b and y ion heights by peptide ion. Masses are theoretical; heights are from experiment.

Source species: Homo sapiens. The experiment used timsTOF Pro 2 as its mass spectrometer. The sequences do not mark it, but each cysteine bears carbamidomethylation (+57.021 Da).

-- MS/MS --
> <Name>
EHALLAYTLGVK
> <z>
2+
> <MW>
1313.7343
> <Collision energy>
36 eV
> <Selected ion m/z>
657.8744
m/z (Th), Height, Annotation
267.109, 56, b_2
303.203, 26, y_3
338.146, 84, b_3
416.287, 36, y_4
451.230, 35, b_4
517.334, 22, y_5
564.314, 32, b_5
635.351, 25, b_6
680.398, 32, y_6
751.435, 100, y_7
798.414, 42, b_7
864.519, 65, y_8
899.462, 12, b_8
977.603, 88, y_9
1012.546, 11, b_9
1048.640, 88, y_10
1069.568, 8, b_10
1168.636, 9, b_11
1185.699, 8, y_11

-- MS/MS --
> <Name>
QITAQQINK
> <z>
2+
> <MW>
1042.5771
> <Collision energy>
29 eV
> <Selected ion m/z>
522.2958
m/z (Th), Height, Annotation
343.198, 60, b_3
374.240, 58, y_3
502.298, 11, y_4
542.293, 92, b_5
630.357, 32, y_5
670.352, 41, b_6
701.394, 83, y_6
783.436, 17, b_7
802.442, 100, y_7
915.526, 44, y_8

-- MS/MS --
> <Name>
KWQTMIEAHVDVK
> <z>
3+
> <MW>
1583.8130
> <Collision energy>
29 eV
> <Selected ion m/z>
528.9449
m/z (Th), Height, Annotation
246.181, 100, y_2
299.171, 98, y_5(2+)
563.279, 3, b_9(2+)
571.797, 49, y_10(2+)
668.373, 55, y_6
670.327, 84, b_11(2+)
675.328, 36, b_5
728.866, 47, y_12(2+)
788.412, 55, b_6
797.415, 24, y_7
910.499, 50, y_8
917.455, 22, b_7
988.492, 32, b_8
1041.540, 9, y_9
1142.587, 16, y_10

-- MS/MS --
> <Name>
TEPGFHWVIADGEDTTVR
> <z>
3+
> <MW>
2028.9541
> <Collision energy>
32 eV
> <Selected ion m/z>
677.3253
m/z (Th), Height, Annotation
231.098, 39, b_2
591.310, 35, y_5
627.301, 35, b_11(2+)
777.374, 15, y_7
892.401, 79, y_8
900.439, 100, y_16(2+)
954.447, 50, b_8
963.438, 47, y_9
1067.531, 36, b_9

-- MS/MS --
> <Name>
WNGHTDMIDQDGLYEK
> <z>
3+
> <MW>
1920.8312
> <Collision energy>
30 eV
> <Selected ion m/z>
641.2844
m/z (Th), Height, Annotation
356.146, 90, b_6(2+)
439.219, 62, y_3
484.222, 95, y_8(2+)
535.722, 46, b_9(2+)
609.324, 60, y_5
711.284, 6, b_6
724.351, 48, y_6
842.325, 71, b_7
852.410, 14, y_7
868.383, 100, y_15(2+)
955.409, 57, b_8
967.437, 32, y_8
1070.436, 42, b_9

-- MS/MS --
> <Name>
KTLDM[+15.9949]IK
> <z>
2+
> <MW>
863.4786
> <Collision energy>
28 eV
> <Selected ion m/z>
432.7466
m/z (Th), Height, Annotation
407.232, 62, y_3
458.261, 56, b_4
522.259, 41, y_4
635.343, 51, y_5
718.380, 28, b_6
736.391, 100, y_6

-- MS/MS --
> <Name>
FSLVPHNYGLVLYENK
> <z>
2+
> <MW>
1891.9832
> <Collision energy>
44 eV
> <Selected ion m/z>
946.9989
m/z (Th), Height, Annotation
235.108, 100, b_2
261.156, 46, y_2
390.198, 100, y_3
447.260, 35, b_4
666.346, 41, y_5
935.520, 20, y_8
958.478, 35, b_8
1098.583, 28, y_9
1227.652, 31, b_11
1340.736, 16, b_12
1349.685, 19, y_11
1446.738, 90, y_12

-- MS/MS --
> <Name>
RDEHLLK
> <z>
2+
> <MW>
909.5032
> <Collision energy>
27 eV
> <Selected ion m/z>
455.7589
m/z (Th), Height, Annotation
260.197, 91, y_2
401.178, 69, b_3
538.237, 60, b_4
639.382, 100, y_5
651.321, 61, b_5